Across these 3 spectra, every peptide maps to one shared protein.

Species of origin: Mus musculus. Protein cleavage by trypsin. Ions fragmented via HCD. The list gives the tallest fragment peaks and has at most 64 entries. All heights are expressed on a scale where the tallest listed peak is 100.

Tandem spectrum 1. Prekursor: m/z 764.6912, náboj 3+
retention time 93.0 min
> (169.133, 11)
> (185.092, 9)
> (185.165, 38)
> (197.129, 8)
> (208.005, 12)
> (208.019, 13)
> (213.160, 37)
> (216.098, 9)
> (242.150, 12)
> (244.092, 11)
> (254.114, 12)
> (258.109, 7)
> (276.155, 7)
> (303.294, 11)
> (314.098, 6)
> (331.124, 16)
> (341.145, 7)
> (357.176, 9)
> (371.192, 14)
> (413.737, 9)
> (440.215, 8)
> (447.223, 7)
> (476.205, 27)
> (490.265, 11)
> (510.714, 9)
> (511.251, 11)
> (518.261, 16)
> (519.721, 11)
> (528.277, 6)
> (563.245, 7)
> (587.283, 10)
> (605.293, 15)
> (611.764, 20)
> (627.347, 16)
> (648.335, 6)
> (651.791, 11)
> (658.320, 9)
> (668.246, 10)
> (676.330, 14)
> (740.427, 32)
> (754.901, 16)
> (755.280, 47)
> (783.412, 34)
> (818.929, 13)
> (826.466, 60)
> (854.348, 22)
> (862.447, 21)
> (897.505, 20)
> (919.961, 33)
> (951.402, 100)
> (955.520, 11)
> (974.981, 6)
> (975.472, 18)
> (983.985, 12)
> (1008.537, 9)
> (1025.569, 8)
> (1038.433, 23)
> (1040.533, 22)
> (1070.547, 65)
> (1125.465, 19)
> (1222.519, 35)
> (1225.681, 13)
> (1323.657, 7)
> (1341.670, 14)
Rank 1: KLGNDVISQDPSSPVSC(+45.99)NTER (0.99)
Matched peaks: 169.133 [internal PV-CO]; 185.092 [internal PS]; 185.165 [internal VI-CO]; 197.129 [internal PV]; 213.160 [internal VI]; 216.098 [internal SQ]; 244.092 [internal QD]; 331.124 [internal SQD]; 341.145 [internal QDP]; 371.192 [internal SSPV]; 476.205 [y8²⁺]; 510.714 [y9-H2O²⁺]; 511.251 [b5-NH3]; 519.721 [y9²⁺]; 528.277 [b5]; 611.764 [y11²⁺]; 627.347 [b6]; 668.246 [y5]; 740.427 [b7]; 755.280 [y6]; 854.348 [y7]; 951.402 [y8]; 955.520 [b9]; 1038.433 [y9]; 1070.547 [b10]; 1125.465 [y10]; 1222.519 [y11]; 1323.657 [b13-H2O]; 1341.670 [b13]

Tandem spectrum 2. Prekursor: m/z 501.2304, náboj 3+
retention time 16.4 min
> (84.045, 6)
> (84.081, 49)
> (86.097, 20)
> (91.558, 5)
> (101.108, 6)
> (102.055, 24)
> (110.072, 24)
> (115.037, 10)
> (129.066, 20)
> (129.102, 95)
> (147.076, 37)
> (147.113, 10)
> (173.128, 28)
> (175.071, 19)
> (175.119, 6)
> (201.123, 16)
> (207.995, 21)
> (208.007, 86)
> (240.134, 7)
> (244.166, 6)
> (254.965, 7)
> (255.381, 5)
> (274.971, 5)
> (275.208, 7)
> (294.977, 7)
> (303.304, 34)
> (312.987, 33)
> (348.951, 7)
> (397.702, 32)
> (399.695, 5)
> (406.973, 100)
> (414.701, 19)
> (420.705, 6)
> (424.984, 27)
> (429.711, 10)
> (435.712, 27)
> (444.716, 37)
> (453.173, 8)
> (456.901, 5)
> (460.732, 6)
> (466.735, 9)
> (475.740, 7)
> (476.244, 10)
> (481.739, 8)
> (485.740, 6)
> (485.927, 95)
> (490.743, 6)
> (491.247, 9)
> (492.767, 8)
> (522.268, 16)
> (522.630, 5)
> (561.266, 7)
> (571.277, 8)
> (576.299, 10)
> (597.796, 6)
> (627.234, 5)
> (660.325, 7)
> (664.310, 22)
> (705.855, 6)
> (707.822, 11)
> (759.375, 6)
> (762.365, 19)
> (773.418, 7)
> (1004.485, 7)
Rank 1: SSDAHELGEGDEKK (0.99)
Matched peaks: 84.045 [immonium E-H2O]; 84.081 [immonium K-NH3]; 86.097 [immonium L/I]; 101.108 [immonium K]; 102.055 [immonium E]; 110.072 [immonium H]; 129.102 [y1-H2O]; 147.076 [a2]; 147.113 [y1]; 175.071 [b2]; 275.208 [y2]; 429.711 [y8-NH3²⁺]; 571.277 [y10²⁺]; 576.299 [y5]; 597.796 [y11-H2O²⁺]; 627.234 [b6]; 664.310 [y12²⁺]; 707.822 [y13²⁺]; 762.365 [y7]; 1004.485 [y9]

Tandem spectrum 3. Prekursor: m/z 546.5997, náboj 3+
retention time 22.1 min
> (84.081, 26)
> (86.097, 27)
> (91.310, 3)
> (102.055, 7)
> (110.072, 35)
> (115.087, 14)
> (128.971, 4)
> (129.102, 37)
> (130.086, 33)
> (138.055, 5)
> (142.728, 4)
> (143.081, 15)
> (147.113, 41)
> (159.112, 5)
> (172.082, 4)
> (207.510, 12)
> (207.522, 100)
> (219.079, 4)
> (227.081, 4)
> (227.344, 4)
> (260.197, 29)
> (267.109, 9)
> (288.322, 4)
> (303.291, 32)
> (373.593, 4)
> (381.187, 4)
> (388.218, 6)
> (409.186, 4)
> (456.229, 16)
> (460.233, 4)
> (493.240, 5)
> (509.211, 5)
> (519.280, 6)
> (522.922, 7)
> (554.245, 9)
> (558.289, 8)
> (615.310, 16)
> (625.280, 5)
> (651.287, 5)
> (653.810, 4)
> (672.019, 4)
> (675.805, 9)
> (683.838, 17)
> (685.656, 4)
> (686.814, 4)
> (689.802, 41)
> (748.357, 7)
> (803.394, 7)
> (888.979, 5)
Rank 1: AAEHNGAPDRTEEIK (0.99)
Matched peaks: 84.081 [immonium K-NH3]; 86.097 [immonium L/I]; 102.055 [immonium E]; 110.072 [immonium H]; 115.087 [a2]; 129.102 [y1-H2O]; 130.086 [y1-NH3]; 143.081 [b2]; 147.113 [y1]; 260.197 [y2]; 267.109 [internal EH]; 381.187 [a4]; 388.218 [y6²⁺]; 409.186 [b4]; 456.229 [y12³⁺]; 522.922 [y14³⁺]; 558.289 [y10²⁺]; 615.310 [y11²⁺]; 625.280 [b12²⁺]; 651.287 [b7]; 683.838 [y12²⁺]; 689.802 [b13²⁺]; 748.357 [y13²⁺]

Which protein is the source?
F-actin-uncapping protein LRRC16A (Carmil1, Q6EDY6).

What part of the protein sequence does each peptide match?
SSDAHELGEGDEKK (1050-1063), AAEHNGAPDRTEEIK (1115-1129), KLGNDVISQDPSSPVSCNTER (1186-1206).

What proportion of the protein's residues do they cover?
Covered: 50 of 1374 residues = 4%.